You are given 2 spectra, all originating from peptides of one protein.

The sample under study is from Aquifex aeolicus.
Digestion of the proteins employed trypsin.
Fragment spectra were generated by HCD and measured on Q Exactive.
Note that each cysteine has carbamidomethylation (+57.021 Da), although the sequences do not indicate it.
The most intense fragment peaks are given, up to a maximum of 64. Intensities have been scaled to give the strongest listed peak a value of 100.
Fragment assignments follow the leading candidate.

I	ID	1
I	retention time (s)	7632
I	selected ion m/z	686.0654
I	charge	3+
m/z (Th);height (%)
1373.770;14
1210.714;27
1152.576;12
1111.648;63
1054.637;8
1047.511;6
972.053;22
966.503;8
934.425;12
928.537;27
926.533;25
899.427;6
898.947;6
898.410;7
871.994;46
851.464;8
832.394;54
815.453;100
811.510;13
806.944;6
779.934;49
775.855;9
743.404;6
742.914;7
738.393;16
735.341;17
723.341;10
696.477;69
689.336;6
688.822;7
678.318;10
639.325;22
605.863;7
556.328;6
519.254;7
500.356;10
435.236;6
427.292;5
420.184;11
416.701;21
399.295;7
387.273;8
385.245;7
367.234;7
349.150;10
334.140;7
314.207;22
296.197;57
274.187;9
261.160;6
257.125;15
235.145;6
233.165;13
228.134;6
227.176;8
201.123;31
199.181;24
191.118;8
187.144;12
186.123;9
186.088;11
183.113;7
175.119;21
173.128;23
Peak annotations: 175.119 is y1 +R, 274.187 is y2 +V, 387.273 is y3 +I, 500.356 is y4 +L, 696.477 is y6 +PV, 811.510 is y7 +D, 926.533 is y8 +D, 1111.648 is y10 +GK, 556.328 is y10++, 1210.714 is y11 +V, 605.863 is y11++, 1373.770 is y12 +Y, 779.934 is y14++ +GQ, 815.453 is y15++ +A, 871.994 is y16++ +I, 928.537 is y17++ +L, 972.053 is y18++ +S, 201.123 is b2 +LS, 314.207 is b3 +L, 427.292 is b4 +I, 742.914 is y13-NH3++, 806.944 is y15-NH3++, 183.113 is b2-H2O, 296.197 is b3-H2O, 173.128 is a2, 399.295 is a4, 186.088 is GQ internal, 186.123 is GK internal, 199.181 is LI-CO internal, 227.176 is LI internal, 257.125 is AGQ internal, 349.150 is GQY internal, 385.245 is SLIA internal
Peptide: LSLIAGQYVGKDDPVLIVR
Estimated confidence: high, 99%
Probably co-isolated: FADADLVGFPYR [z=2] - 334.140 is b3, 435.236 is y3, 639.325 is y5, 738.393 is y6, 966.503 is y8, 1152.576 is y10

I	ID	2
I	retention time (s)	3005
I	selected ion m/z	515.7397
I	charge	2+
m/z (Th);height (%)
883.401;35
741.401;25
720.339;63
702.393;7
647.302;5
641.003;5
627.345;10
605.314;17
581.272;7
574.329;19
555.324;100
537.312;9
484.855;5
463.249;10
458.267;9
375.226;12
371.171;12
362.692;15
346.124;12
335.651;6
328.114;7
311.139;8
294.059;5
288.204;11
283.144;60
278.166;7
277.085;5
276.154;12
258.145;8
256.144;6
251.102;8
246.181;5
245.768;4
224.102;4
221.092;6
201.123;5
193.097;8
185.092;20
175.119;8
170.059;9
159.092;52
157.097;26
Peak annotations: 276.154 is y2 +EK, 375.226 is y3 +V, 605.314 is y5 +TE, 720.339 is y6 +D, 883.401 is y7 +Y, 311.139 is b2 +FY, 258.145 is y2-H2O, 283.144 is a2, 328.114 is DTE-H2O internal, 346.124 is DTE internal
Peptide: FYDTEVEK
Estimated confidence: high, 99%

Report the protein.
Fructose-1,6-bisphosphate aldolase/phosphatase (fbp, O67659).

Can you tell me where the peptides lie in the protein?
LSLIAGQYVGKDDPVLIVR (221-239), FYDTEVEK (361-368).

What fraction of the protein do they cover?
27 of the 381 residues, or 7%.